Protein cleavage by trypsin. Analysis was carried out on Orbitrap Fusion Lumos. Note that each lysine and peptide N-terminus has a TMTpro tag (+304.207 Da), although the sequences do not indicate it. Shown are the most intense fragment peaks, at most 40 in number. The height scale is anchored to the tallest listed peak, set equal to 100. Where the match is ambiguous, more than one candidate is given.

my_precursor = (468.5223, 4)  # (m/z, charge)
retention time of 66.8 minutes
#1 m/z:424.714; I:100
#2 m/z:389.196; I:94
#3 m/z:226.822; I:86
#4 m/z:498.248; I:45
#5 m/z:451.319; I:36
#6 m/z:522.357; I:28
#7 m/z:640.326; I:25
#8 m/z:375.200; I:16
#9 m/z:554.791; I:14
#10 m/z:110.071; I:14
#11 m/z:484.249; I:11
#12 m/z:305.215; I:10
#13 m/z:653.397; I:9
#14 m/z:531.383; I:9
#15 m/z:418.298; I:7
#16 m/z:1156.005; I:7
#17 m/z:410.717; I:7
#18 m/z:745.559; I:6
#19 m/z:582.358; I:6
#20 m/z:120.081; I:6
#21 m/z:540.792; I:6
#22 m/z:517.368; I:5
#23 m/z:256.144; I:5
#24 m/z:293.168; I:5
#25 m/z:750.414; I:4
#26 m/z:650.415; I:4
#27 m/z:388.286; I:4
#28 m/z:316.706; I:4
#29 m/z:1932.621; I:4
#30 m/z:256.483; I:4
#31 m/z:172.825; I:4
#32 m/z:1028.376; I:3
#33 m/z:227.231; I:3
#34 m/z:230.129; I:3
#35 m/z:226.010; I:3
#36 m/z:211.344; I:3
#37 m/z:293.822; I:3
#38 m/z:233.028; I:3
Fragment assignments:
451.32,y1
522.36,y2
650.42,y3
640.33,b3
389.20,b4++
424.71,b5++
498.25,b6++
554.79,b7++
110.07,imm(H)
120.08,imm(F)
305.22,whole tag
Rank 1: GYDHAFLLQAK (very high, 99%)
PTMs: only the fixed ones; Molecular formula: C75[13C]14H137N17[15N]4O22; Intensity explained: 62%